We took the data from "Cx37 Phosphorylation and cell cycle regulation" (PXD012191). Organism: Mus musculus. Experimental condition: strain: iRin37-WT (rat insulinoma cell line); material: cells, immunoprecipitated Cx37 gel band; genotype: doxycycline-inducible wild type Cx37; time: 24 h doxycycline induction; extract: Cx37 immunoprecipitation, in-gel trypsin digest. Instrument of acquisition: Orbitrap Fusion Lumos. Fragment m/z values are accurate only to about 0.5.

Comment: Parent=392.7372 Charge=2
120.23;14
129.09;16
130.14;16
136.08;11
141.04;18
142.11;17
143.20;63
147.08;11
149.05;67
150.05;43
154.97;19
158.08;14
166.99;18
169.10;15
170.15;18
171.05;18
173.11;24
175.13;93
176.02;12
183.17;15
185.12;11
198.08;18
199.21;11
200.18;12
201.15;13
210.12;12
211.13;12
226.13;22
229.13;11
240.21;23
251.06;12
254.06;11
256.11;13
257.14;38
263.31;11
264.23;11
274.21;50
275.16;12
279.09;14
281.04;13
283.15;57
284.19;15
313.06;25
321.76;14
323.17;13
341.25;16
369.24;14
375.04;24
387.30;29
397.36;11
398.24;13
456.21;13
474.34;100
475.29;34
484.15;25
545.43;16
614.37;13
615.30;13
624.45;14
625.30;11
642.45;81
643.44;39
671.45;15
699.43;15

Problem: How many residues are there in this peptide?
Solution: 7 residues.

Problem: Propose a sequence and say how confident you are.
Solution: AAPK[Acetyl]TVR
Chance of being right: 98%

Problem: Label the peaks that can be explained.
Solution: b2 at 143.20, y1 at 175.13, b3 at 240.21, y2 at 274.21, y5^2 at 321.76, y4 at 545.43, y5-H2O at 624.45, y5 at 642.45, y5 iso1 at 643.44

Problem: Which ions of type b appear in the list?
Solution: b2 and b3.